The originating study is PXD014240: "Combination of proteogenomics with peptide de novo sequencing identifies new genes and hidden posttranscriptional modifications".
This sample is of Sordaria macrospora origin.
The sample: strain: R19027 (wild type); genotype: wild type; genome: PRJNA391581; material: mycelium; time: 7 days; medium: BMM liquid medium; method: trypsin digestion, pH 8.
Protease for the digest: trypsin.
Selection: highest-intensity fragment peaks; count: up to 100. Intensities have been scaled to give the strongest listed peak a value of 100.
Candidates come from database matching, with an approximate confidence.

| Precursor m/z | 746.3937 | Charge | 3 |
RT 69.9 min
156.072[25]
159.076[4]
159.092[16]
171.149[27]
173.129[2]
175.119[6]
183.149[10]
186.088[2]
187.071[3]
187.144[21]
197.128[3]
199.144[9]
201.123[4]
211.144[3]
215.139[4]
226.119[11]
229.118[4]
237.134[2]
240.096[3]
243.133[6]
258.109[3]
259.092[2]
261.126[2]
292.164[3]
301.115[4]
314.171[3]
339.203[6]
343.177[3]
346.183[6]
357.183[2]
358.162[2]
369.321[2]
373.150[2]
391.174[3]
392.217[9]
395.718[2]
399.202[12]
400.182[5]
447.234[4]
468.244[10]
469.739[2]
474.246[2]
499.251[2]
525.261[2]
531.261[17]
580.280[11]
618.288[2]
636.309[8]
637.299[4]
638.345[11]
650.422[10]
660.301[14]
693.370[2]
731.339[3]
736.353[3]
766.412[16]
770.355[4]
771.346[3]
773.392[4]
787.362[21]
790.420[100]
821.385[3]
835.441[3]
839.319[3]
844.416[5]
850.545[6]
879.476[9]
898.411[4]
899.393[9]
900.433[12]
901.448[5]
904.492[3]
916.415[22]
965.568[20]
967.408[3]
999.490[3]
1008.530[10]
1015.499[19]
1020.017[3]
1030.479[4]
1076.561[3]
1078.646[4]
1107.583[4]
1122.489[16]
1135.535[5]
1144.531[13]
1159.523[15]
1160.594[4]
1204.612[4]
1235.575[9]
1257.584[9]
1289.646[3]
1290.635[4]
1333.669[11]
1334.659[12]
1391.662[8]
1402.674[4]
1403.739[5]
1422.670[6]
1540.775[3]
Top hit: WGEKETIGEEIDTVYKLVK 90%
Explained intensity: 12% | Cleavages seen: 9 of 18 | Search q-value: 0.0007 | Source protein: AMP-dependent synthetase/ligase domain-containing protein (SMACR_01764, A0A8S9A0U6)
Fragment ions: 650.422 -> y5; 850.545 -> y7; 965.568 -> y8; 1078.646 -> y9; 373.150 -> b3; 731.339 -> b6; 844.416 -> b7; 901.448 -> b8; 1030.479 -> b9; 1159.523 -> b10; 159.092 -> imm. W
Looks chimeric with: VVDANVVHLEQEIPLNGSFR/3 at m/z 746.06, with 175.119 -> y1; 199.144 -> b2; 314.171 -> b3; 499.251 -> b5; 580.280 -> y5; 693.370 -> y6; 790.420 -> y7; 1289.646 -> y11; 1333.669 -> b12